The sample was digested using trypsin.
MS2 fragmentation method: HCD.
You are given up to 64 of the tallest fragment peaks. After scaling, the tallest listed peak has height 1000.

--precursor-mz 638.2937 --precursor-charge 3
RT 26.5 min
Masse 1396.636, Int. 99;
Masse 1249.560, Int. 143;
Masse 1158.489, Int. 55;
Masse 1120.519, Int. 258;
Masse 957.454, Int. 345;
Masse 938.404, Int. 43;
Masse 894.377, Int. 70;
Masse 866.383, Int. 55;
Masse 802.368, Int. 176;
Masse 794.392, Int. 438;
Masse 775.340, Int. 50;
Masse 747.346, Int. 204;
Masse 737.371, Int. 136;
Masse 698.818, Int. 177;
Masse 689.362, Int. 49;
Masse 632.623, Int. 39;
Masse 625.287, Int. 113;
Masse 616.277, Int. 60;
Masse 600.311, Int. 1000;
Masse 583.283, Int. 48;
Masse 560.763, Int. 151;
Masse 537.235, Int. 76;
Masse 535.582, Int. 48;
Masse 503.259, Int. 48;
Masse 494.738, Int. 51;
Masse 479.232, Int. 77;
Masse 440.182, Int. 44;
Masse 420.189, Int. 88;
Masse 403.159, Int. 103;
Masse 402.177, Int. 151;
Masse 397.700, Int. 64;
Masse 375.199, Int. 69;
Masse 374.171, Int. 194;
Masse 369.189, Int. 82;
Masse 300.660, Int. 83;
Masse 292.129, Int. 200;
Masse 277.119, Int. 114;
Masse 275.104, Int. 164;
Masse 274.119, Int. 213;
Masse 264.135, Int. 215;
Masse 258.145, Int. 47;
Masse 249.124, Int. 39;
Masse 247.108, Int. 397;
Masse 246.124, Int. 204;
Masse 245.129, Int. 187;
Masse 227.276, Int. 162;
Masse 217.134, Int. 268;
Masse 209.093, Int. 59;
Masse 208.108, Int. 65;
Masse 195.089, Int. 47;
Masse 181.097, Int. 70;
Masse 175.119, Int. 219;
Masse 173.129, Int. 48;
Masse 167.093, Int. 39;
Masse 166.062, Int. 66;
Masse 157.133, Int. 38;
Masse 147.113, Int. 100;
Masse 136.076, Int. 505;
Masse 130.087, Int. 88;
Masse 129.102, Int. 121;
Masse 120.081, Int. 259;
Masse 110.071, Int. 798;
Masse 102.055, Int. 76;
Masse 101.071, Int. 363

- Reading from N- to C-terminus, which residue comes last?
  Arginine, i.e. R.

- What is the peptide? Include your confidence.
  - QYQPFEYYGHPQAER (confidence 99%)

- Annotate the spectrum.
    101.071 a1
  102.055 imm(E)
  110.071 imm(H)
  120.081 imm(F)
  136.076 imm(Y)
  167.093 int GH-CO
  175.119 y1
  195.089 int GH
  217.134 int PF-CO
  245.129 int PF
  249.124 int FE-CO
  264.135 a2
  274.119 b2-H2O
  275.104 b2-NH3
  277.119 int FE
  292.129 b2
  300.660 y5++
  369.189 y6++
  374.171 int PFE
  375.199 y3
  397.700 y7++
  402.177 b3-H2O
  403.159 b3-NH3
  420.189 b3
  440.182 int FEY
  479.232 y8++
  503.259 y4
  537.235 int PFEY
  560.763 y9++
  583.283 y5-NH3
  600.311 y5
  616.277 y10-H2O++
  625.287 y10++
  632.623 precursor-NH3+++
  698.818 y11++
  737.371 y6
  747.346 y12++
  775.340 b6-H2O
  794.392 y7
  802.368 y13-H2O++
  938.404 b7-H2O
  957.454 y8
  1120.519 y9
  1158.489 b9-H2O
  1249.560 y10
  1396.636 y11

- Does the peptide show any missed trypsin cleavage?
  No missed sites.

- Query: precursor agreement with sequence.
  The error is +2.7 ppm, given a calculated m/z of 638.2919.

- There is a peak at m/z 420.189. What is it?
  Ion: b3. m/z: 420.189. Corresponds to the first 3 residues (QYQ), charge 1+.

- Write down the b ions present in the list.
  b2 and b3.